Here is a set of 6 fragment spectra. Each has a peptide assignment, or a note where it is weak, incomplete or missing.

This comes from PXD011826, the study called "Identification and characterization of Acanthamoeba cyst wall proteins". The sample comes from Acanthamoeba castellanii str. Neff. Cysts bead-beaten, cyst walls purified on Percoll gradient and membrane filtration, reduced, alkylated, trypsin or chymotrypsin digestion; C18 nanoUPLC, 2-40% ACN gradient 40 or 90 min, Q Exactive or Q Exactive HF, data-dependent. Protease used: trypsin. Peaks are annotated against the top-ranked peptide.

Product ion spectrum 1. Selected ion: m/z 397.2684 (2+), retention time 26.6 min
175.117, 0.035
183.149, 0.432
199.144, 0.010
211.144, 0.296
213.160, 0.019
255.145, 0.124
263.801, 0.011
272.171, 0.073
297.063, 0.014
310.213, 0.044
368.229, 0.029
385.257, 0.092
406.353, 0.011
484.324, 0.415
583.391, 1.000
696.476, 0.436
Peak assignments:
y1 +R	175.117
y2 +P	272.171
y3 +L	385.257
y4 +V	484.324
y5 +V	583.391
y6 +L	696.476
b2 +PL	211.144
b3 +V	310.213
y2-NH3	255.145
y3-NH3	368.229
a2	183.149
internal-VV	199.144
internal-LV	213.160
Candidate: PLVVLPR
Match confidence: confident
Elemental formula: C38H68N10O8
Theoretical neutral mass: 792.5222 Da
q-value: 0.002
Protein: Twinarginine translocation pathway protein, putative (ACA1_068450, L8HFQ2)

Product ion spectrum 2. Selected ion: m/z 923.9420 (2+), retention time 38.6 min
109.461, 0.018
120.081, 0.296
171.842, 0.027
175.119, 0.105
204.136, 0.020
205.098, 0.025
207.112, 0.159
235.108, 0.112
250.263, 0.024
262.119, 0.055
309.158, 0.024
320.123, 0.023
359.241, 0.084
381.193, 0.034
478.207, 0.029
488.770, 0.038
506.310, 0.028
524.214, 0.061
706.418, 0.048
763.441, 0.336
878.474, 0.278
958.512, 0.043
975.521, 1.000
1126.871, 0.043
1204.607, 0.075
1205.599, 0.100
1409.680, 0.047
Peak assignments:
y1 +R	175.119
y3 +AI	359.241
y4 +F	506.310
y6 +SL	706.418
y7 +G	763.441
y8 +N[+0.9840]	878.474
y9 +P	975.521
y11 +DN	1204.607
b2 +SF	235.108
b5-H2O	478.207
a2	207.112
internal-FG	205.098
internal-FGG	262.119
internal-GFD	320.123
imm. F	120.081
Candidate: SFFGGFDNPN[+0.9840]GSLFAIR
Match confidence: confident
Elemental formula: C86H119N21O25
Theoretical neutral mass: 1845.8686 Da
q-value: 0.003
Protein: Uncharacterized protein (ACA1_131600, L8GMG8)

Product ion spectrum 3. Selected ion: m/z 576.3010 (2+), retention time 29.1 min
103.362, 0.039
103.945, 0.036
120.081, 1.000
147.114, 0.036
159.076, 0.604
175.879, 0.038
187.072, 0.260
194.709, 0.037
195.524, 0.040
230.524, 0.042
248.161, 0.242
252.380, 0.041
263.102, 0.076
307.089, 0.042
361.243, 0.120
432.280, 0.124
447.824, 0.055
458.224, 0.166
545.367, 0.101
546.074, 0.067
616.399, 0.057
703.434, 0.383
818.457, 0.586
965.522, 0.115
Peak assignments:
y1 +K	147.114
y2 +T	248.161
y3 +I	361.243
y4 +A	432.280
y5 +L	545.367
y6 +A	616.399
y7 +S	703.434
y8 +D	818.457
y9 +F	965.522
b2 +DA	187.072
a2	159.076
internal-FD	263.102
imm. F	120.081
Candidate: DAFDSALAITK
Match confidence: confident
Elemental formula: C51H82N12O18
Theoretical neutral mass: 1150.5870 Da
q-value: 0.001

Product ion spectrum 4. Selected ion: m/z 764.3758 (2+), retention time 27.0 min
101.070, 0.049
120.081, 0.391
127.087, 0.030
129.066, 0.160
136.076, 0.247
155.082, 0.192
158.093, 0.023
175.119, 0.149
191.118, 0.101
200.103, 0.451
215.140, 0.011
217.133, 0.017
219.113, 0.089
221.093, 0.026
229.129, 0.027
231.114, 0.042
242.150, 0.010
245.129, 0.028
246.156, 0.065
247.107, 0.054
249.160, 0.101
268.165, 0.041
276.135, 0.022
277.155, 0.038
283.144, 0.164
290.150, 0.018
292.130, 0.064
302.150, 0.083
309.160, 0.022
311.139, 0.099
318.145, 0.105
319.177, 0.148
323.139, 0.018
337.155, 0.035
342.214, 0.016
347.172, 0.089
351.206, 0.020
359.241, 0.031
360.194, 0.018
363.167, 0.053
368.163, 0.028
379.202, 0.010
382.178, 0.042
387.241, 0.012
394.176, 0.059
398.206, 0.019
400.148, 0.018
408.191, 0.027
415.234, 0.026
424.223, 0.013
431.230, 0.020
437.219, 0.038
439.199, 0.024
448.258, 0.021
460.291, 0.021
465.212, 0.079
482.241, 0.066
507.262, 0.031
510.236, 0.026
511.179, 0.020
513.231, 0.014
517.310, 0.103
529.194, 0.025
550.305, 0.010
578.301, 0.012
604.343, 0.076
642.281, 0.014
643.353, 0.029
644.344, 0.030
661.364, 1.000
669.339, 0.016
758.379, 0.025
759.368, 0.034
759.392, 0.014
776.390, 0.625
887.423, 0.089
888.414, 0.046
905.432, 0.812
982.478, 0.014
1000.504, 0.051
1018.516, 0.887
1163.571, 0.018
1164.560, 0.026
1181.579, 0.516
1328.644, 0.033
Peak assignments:
y1 +R	175.119
y2 +A	246.156
y3 +I	359.241
y4 +T	460.291
y5 +G	517.310
y6 +S	604.343
y7 +G	661.364
y8 +N[+0.9840]	776.390
y9 +E	905.432
y10 +L	1018.516
y11 +Y	1181.579
y12 +F	1328.644
b2 +GA	129.066
b3 +A	200.103
b4 +F	347.172
b5 +Y	510.236
y1-NH3	158.093
y2-NH3	229.129
y3-NH3	342.214
y7-H2O	643.353
y8-H2O	758.379
y8-NH3	759.368
y9-H2O	887.423
y9-NH3	888.414
y10-H2O	1000.504
y11-H2O	1163.571
y11-NH3	1164.560
a2	101.070
a4	319.177
a5	482.241
internal-AF-CO	191.118
internal-TI	215.140
internal-AF	219.113
internal-YL-CO	249.160
internal-YL	277.155
internal-FY-CO	283.144
internal-AAF	290.150
internal-FY	311.139
internal-AFY	382.178
internal-FYL	424.223
imm. F	120.081
imm. Y	136.076
Candidate: GAAFYLEN[+0.9840]GSGTIAR
Match confidence: confident
Elemental formula: C67H102N18O23
Theoretical neutral mass: 1526.7365 Da
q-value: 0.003
Protein: Polymorphic outer membrane protein (ACA1_068630, L8HCK8)

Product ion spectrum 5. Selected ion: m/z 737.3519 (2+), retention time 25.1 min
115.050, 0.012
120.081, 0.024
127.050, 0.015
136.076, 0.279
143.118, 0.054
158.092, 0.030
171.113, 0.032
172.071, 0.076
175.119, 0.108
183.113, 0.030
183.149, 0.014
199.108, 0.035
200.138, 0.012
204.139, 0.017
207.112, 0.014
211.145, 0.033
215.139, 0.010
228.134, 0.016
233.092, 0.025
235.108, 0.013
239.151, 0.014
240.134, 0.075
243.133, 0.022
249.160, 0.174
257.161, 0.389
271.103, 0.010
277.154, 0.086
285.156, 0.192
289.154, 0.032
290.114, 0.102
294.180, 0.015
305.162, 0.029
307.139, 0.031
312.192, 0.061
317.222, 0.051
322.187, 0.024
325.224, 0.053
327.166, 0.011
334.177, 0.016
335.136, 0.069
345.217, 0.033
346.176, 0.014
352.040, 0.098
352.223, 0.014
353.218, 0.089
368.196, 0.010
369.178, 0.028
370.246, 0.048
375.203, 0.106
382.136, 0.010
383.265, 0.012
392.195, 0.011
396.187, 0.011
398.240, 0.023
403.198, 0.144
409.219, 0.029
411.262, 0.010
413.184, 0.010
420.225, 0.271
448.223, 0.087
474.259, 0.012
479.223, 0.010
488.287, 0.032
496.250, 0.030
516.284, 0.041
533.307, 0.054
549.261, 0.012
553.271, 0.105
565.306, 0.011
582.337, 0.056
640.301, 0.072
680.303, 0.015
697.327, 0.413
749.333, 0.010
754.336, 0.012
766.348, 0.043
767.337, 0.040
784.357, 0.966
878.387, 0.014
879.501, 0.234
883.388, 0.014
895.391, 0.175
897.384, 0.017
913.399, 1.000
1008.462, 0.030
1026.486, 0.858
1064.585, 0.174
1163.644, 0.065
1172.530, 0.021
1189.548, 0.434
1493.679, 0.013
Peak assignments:
y1 +R	175.119
y2 +F	322.187
y3 +S	409.219
y4 +S	496.250
y5 +G	553.271
y6 +S	640.301
y7 +G	697.327
y8 +S	784.357
y9 +E	913.399
y10 +L	1026.486
y11 +Y	1189.548
b2 +GG	115.050
b3 +G	172.071
b4 +L	285.156
b5 +Y	448.223
y1-NH3	158.092
y2-NH3	305.162
y3-NH3	392.195
y4-NH3	479.223
y7-NH3	680.303
y8-H2O	766.348
y8-NH3	767.337
y9-H2O	895.391
y11-NH3	1172.530
a4	257.161
a5	420.225
internal-GL-CO	143.118
internal-GL	171.113
internal-SF-CO	207.112
internal-LE-CO	215.139
internal-GGL	228.134
internal-SF	235.108
internal-LE	243.133
internal-LY-CO	249.160
internal-LY	277.154
internal-GLY	334.177
imm. F	120.081
imm. Y	136.076
Candidate: GGGLYLESGSGSSFR
Match confidence: likely

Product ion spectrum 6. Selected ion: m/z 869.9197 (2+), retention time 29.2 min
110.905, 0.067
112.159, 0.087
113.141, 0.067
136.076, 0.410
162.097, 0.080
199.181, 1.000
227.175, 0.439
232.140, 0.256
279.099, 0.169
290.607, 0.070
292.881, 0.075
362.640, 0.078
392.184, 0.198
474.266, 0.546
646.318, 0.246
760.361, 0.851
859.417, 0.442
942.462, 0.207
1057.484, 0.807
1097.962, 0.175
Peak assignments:
y2 +GR	232.140
y4 +VE[+14.0157]	474.266
y6 +GD	646.318
y7 +N	760.361
y8 +V	859.417
b2 +LI	227.175
y9-CH4SO	942.462
y10-CH4SO	1057.484
a2	199.181
internal-YD	279.099
internal-IYD	392.184
imm. Y	136.076
Candidate: LIYDLDM[+15.9949]VNGDVE[+14.0157]GR
Match confidence: unlikely